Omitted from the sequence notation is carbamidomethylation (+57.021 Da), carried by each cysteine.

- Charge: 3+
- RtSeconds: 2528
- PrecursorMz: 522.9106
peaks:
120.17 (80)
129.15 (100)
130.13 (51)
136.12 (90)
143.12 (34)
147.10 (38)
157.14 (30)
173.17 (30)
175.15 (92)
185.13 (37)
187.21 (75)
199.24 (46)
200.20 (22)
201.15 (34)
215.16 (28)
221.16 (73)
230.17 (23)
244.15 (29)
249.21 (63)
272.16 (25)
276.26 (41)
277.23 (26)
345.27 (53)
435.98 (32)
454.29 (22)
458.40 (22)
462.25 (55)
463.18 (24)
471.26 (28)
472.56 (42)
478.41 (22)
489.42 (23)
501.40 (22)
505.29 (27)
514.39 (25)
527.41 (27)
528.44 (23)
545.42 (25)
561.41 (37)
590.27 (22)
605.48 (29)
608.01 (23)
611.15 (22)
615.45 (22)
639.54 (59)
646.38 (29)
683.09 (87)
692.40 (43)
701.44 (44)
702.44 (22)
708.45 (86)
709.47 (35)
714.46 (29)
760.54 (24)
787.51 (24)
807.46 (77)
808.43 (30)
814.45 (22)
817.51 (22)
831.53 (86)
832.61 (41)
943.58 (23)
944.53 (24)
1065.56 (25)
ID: DSSGFEHVFVGETR (prob. 0.99)
Formula: C68H99N19O24 | Mass error: -0.7 ppm | Intensity explained: 34% | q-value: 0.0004 | Source protein: Uridylate-specific endoribonuclease (A0A913YA47) | Location: 150-163 | Species: Exaiptasia diaphana | Neutral mass: 1565.710 Da | Order not fixed by the main ion series: D1-S2, F5-E6, G11-E12
Matched peaks: immonium F at 120.17; y1-H2O at 157.14; y1 at 175.15; b2-H2O at 185.13; b3-H2O at 272.16; y2 at 276.26; y4 at 462.25; y5 at 561.41; y10^2 at 611.15; y11^2 at 639.54; b12^2 at 646.38; y12^2 at 683.09; y6 at 708.45; y6 13C at 709.47; y7 at 807.46; y7 13C at 808.43; y8 at 944.53

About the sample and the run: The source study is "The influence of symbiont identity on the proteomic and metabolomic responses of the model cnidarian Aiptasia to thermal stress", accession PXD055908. In terms of species, the sample is from Exaiptasia diaphana. Experimental condition: material: host tissue fraction (symbionts removed). enzyme=trypsin. Instrument used: Orbitrap Fusion Lumos. Fragmentation used: HCD. Low-resolution MS/MS; allow 0.5 m/z on fragment masses.